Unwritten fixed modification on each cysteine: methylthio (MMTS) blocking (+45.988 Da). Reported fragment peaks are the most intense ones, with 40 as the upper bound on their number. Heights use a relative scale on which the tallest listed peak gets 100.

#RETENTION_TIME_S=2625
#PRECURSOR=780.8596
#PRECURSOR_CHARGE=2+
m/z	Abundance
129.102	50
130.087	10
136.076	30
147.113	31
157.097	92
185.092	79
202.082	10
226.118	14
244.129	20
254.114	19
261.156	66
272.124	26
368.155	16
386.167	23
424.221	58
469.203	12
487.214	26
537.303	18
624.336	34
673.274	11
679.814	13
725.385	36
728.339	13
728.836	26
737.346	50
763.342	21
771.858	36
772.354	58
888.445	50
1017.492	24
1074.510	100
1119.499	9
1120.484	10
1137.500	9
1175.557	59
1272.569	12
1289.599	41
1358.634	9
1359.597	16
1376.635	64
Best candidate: SPSNTGEYTSLYNK, 99%
PTMs: none | Elemental formula: C67H101N17O26 | Matched intensity: 97% | Bonds covered: 13 of 13 | Observed mass: 1559.705 Da | Residues whose order the peaks leave open: none
What each peak is:
147.11: y1
261.16: y2
424.22: y3
537.30: y4
624.34: y5
725.39: y6
888.45: y7
1017.49: y8
1074.51: y9
1175.56: y10
1289.60: y11
1376.64: y12
737.35: y13(2+)
185.09: b2
272.12: b3
386.17: b4
487.21: b5
673.27: b7
1137.50: b11
129.10: y1-H2O
130.09: y1-NH3
1272.57: y11-NH3
1359.60: y12-NH3
679.81: y12-H2O(2+)
728.34: y13-H2O(2+)
728.84: y13-NH3(2+)
254.11: b3-H2O
368.16: b4-H2O
469.20: b5-H2O
1119.50: b11-H2O
1120.48: b11-NH3
157.10: a2
244.13: a3
771.86: precursor-H2O(2+)
772.35: precursor-NH3(2+)
202.08: internal SN
136.08: immonium Y

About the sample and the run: The sample comes from Rattus norvegicus. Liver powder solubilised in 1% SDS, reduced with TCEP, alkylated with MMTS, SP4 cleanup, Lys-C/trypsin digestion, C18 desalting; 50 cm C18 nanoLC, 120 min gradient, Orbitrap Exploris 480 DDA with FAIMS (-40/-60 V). Experimental condition: strain: BXH6 recombinant inbred; material: liver; genotype: Tuft1 nonsense mutant. Proteolysis was carried out with trypsin. The instrument was Orbitrap Exploris 480, and the fragmentation method was HCD.